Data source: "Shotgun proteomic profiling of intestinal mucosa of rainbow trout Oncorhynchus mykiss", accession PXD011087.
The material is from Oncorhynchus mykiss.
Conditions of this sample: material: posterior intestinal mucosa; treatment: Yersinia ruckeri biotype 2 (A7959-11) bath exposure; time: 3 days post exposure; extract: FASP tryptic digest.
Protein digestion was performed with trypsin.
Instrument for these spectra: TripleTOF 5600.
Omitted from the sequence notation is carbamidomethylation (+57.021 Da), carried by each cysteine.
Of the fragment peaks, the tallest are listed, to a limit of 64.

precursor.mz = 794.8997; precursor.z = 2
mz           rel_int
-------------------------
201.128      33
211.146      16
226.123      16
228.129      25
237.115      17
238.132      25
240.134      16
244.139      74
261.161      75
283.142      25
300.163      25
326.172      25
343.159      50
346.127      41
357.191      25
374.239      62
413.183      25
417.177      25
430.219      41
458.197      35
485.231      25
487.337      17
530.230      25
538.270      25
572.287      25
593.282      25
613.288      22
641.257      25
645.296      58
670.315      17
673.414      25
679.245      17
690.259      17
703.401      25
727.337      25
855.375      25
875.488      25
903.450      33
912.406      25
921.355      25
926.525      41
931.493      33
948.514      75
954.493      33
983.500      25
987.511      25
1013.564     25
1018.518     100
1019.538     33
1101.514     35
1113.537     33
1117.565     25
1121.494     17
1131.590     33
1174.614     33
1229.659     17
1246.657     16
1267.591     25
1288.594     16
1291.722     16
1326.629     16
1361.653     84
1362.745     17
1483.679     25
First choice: NIDDLSEEWLINK [high, 99%]
Mods: none
Molecular formula: C70H109N17O25
Monoisotopic mass: 1587.7781 Da
Precursor mass error: +4.3 ppm
Cleavages seen: 8 of 12
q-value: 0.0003
Precursor neutral mass: 1587.785 Da
Residues the ladder does not order: N1-I2, W9-L10, N12-K13
Labelled peaks:
y2	261.161
b3	343.159
internal SEE	346.127
y3	374.239
b4	458.197
y5	673.414
y7	931.493
y8	1018.518
y9	1131.590
y11	1361.653